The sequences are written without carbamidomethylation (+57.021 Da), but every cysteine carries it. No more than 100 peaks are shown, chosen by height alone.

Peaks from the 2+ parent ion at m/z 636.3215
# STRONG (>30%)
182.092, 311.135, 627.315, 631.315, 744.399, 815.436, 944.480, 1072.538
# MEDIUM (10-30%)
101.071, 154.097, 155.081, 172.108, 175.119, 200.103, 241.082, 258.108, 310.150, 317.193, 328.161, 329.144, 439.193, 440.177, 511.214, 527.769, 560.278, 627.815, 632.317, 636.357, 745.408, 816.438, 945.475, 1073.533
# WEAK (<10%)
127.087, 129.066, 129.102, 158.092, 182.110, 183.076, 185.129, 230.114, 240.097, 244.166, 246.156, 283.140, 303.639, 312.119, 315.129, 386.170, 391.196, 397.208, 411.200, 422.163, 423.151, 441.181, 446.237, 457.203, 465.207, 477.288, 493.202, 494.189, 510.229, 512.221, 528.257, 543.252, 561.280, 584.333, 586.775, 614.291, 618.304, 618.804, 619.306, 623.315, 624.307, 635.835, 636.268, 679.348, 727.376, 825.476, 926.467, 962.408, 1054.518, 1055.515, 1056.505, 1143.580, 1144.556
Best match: QAQEAIANEAAR [0.99]
Modified residues: none; Calculated mass: 1270.6266 Da; Precursor error: +1.5 ppm; Cleavages seen: 11 of 11; Organism: Amycolatopsis mediterranei; Observed mass: 1270.628 Da; Residues the ladder does not order: none
Peak annotations:
631.315,y_6
815.436,y_8
627.315,precursor-H2O²⁺
744.399,y_7
944.480,y_9
311.135,b_3-NH3
1072.538,y_10
182.092,b_2-H2O
440.177,b_4-NH3
627.815,precursor-H2O²⁺ 13C
560.278,y_5
101.071,a_1
511.214,b_5-NH3
200.103,b_2
172.108,a_2
816.438,y_8 13C
527.769,y_10-H2O²⁺
258.108,int(QE)
632.317,y_6 13C
945.475,y_9 13C
328.161,b_3
329.144,int(AQE)
175.119,y_1
1073.533,y_10 13C
745.408,y_7 13C
317.193,y_3
310.150,b_3-H2O
439.193,b_4-H2O
1055.515,y_10-NH3
183.076,b_2-NH3
510.229,b_5-H2O
1143.580,y_11
926.467,y_9-H2O
528.257,y_10-NH3²⁺
457.203,b_4
446.237,y_4
561.280,y_5 13C
614.291,y_6-NH3
246.156,y_2
1054.518,y_10-H2O
512.221,b_5-NH3 13C
623.315,b_6-H2O
315.129,int(ANE)
441.181,b_4-NH3 13C
543.252,y_5-NH3
727.376,y_7-NH3
240.097,int(QE-H2O)
230.114,int(QE-CO)
158.092,y_1-NH3
386.170,int(ANEA)
185.129,int(AI)

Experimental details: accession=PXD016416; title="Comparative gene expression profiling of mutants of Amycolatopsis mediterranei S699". Sample: Amycolatopsis mediterranei S699. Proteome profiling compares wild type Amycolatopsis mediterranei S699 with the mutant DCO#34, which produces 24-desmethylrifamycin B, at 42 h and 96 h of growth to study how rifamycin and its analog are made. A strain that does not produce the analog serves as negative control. Conditions of this sample: material: cells. Proteolytic enzyme: trypsin. Instrument: Q Exactive.